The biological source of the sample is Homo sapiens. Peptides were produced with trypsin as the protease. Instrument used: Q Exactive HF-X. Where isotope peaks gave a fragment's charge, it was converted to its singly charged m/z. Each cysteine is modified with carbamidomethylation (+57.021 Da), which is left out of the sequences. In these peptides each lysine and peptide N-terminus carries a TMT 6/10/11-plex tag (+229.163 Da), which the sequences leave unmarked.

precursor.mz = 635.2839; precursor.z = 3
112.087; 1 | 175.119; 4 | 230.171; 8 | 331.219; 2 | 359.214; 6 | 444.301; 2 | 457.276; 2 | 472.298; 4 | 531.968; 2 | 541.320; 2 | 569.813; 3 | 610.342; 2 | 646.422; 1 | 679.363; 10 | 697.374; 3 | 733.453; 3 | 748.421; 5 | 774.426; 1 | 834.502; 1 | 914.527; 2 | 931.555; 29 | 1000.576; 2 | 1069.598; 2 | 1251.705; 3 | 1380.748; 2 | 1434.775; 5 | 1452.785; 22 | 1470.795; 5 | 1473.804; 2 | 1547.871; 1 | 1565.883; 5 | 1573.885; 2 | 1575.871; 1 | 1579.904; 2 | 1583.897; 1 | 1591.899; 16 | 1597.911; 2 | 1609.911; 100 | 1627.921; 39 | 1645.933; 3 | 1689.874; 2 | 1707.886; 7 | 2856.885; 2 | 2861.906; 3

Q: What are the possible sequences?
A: EIS[Phospho]S[Phospho]S[Phospho]PTSKNR
Match probability: 0.99
Alternative assignments: n/a

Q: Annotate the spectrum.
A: y6 at 931.555; intact tag at 230.171; b1 at 359.214; b2 at 472.298; y1 at 175.119; y4 at 733.453; a1 at 331.219; b3-H3PO4 at 541.320; y7-H3PO4 at 1000.576; y6-NH3 at 914.527; y6-H2O²⁺ at 457.276; a2 at 444.301; y5 at 834.502; R-NH3 immonium at 112.087; y3 at 646.422

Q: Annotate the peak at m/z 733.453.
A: mz=733.453; ion=y4; description=the last 4 residues (SKNR), charge 1+

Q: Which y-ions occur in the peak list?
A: y1, y3, y4, y5 and y6.

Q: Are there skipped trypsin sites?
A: Yes, 1; the enzyme did not cut after K9.